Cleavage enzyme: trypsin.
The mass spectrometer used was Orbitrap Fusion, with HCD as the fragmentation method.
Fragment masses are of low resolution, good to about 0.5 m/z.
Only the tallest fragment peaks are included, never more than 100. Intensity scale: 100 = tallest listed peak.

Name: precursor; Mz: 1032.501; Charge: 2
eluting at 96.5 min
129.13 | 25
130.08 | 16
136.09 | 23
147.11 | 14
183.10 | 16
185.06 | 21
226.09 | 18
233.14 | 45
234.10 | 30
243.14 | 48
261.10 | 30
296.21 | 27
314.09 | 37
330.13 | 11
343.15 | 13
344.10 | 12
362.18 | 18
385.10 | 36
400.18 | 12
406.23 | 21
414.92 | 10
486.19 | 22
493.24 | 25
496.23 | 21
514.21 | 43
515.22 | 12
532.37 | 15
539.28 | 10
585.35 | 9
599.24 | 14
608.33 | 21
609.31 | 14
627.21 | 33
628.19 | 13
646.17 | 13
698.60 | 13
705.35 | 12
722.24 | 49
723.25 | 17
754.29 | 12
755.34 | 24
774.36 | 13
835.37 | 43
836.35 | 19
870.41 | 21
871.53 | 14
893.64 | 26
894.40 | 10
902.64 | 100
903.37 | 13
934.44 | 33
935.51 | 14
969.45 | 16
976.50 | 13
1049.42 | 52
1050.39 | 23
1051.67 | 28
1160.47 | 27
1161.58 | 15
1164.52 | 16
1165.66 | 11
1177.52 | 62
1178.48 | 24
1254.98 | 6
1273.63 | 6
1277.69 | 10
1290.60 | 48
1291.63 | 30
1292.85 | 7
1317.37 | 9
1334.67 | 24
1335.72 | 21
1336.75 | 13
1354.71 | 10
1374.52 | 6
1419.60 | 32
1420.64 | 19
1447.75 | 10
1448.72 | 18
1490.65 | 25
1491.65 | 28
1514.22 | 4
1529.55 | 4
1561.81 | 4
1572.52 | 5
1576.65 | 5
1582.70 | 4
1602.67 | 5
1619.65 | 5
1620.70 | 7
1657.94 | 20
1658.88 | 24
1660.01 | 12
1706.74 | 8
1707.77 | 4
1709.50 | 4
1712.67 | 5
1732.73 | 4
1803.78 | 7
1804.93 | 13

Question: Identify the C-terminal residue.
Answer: K (lysine).

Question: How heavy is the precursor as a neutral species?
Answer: 2062.987 Da, calculated as (m/z − 1.00728) × 2.

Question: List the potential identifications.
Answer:
#1 IFPSEAELQDVINDMQSK: very high, 99%

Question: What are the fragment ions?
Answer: 129.13 -> y(1)-H2O, 147.11 -> y(1), 233.14 -> a(2), 234.10 -> y(2), 243.14 -> b(2)-H2O, 261.10 -> b(2), 330.13 -> a(3), 362.18 -> y(3), 493.24 -> y(4), 608.33 -> y(5), 627.21 -> b(6)-H2O, 628.19 -> b(6)-H2O+i, 722.24 -> y(6), 723.25 -> y(6)+i, 774.36 -> b(7), 835.37 -> y(7), 836.35 -> y(7)+i, 902.64 -> y(16)^2, 934.44 -> y(8), 935.51 -> y(8)+i, 1049.42 -> y(9), 1050.39 -> y(9)+i, 1160.47 -> y(10)-NH3, 1161.58 -> y(10)-NH3+i, 1177.52 -> y(10), 1178.48 -> y(10)+i, 1273.63 -> y(11)-NH3, 1290.60 -> y(11), 1291.63 -> y(11)+i, 1419.60 -> y(12), 1420.64 -> y(12)+i, 1490.65 -> y(13), 1491.65 -> y(13)+i, 1602.67 -> y(14)-NH3, 1619.65 -> y(14), 1706.74 -> y(15), 1707.77 -> y(15)+i, 1803.78 -> y(16)

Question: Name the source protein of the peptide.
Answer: DNA repair protein RAD50.L (rad50.L, A0A1L8GXM0), residues 687 to 704 (not unique: other genes encoding it, 1).

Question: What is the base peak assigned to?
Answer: That's y(16)^2 at m/z 902.64, in other words the last 16 residues (PSEAELQDVINDMQSK), charge 2+.

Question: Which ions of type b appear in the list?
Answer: b2 and b7.